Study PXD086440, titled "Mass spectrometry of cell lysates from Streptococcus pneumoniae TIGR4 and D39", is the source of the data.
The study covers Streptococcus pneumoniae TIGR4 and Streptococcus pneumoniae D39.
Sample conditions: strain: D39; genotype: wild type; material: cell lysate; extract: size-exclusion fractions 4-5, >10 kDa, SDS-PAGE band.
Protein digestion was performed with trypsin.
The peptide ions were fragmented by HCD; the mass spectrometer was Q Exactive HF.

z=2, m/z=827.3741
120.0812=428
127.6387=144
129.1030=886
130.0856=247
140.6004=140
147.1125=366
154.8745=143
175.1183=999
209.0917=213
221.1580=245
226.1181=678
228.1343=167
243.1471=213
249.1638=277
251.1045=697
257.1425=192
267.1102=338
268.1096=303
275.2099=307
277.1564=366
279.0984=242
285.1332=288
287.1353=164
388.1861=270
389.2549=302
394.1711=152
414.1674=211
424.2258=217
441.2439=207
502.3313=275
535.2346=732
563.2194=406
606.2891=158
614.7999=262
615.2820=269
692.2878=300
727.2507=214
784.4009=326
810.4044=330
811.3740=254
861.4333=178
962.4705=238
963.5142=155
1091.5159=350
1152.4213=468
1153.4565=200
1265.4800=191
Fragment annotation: 120.0812 is imm(F) | 129.1030 is y1-H2O | 130.0856 is y1-NH3 | 147.1125 is y1 | 251.1045 is a2 | 275.2099 is y2 | 279.0984 is b2 | 389.2549 is y3 | 502.3313 is y4 | 563.2194 is b4 | 606.2891 is y10-NH3^2+ | 614.7999 is y10^2+ | 861.4333 is y7 | 962.4705 is y8 | 1091.5159 is y9 | 1152.4213 is b9 | 1265.4800 is b10
Best hit: DYFHETDEDINKK - firm
Modifications: none
Molecular formula: C72H104N18O27
Precursor mass error: +1.1 ppm
Share of listed intensity explained: 41%
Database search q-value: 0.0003
Organism: Streptococcus pneumoniae
Observed mass: 1652.734 Da